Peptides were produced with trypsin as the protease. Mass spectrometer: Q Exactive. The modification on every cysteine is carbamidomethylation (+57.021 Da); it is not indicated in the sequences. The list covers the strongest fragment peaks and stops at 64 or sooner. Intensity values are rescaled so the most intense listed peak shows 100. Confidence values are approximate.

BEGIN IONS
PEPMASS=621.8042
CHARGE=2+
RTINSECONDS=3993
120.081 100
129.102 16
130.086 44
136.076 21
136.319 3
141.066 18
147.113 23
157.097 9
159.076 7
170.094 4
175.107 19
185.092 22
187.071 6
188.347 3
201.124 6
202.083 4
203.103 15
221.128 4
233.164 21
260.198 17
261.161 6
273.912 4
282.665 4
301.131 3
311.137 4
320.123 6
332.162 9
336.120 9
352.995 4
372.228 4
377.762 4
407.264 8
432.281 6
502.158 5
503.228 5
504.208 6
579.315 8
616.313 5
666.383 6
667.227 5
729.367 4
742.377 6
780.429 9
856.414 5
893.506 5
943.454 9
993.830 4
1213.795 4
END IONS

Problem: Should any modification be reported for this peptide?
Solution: No modifications to list.

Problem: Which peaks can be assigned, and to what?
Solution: 147.113 y1 +K, 260.198 y2 +L, 407.264 y3 +F, 579.315 y5 +GD, 742.377 y6 +Y, 856.414 y7 +N, 943.454 y8 +S, 187.071 b2 +AD, 129.102 y1-H2O, 130.086 y1-NH3, 159.076 a2, 201.124 IS internal, 202.083 SN internal, 233.164 FL-CO internal, 261.161 FL internal, 320.123 GDF internal, 336.120 YGD internal, 120.081 Imm-F, 136.076 Imm-Y

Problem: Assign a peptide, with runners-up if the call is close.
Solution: ADISNYGDFLK, very high
Likely also present: TTFLNAYTAIK [z=2] - 203.103 b2, 432.281 y4, 666.383 y6, 780.429 y7, 893.506 y8